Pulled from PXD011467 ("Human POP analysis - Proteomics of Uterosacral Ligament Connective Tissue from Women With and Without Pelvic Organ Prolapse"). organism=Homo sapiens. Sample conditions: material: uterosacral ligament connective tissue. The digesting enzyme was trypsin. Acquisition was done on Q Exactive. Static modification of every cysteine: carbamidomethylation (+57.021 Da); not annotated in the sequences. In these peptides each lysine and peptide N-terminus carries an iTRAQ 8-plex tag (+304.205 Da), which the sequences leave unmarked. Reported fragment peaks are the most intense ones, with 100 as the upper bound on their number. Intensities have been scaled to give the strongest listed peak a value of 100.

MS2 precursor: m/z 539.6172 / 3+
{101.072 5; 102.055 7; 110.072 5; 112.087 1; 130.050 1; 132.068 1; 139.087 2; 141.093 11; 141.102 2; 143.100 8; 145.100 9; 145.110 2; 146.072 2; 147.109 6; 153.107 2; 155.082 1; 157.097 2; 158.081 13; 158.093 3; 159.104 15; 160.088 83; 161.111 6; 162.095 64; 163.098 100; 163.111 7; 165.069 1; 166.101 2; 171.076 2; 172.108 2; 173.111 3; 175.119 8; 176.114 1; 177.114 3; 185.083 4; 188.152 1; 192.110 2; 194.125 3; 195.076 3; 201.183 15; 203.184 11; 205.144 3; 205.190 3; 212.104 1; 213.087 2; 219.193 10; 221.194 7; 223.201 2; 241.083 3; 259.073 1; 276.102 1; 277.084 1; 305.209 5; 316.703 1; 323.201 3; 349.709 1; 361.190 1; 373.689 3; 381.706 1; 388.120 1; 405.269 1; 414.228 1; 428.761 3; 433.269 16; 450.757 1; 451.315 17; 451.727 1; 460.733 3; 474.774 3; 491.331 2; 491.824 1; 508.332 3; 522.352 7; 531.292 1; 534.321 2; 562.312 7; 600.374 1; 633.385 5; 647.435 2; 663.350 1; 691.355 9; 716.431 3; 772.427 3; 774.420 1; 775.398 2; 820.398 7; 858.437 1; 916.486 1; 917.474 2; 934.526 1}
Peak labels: y1 +K 451.315 | y2 +A 522.352 | b1 +Q 433.269 | b2 +E 562.312 | b3 +E 691.355 | b4 +E 820.398 | y3-NH3 633.385 | a1 405.269 | a2 534.321 | a3 663.350 | Q immonium 101.072 | E immonium 102.055 | tag ion 305.209
Best hit: QEEEM(+15.99)QAK (0.90)
Precursor mass error: -2.4 ppm | Protein match: Myosin-11 (MYH11, P35749) | Residues: 850-857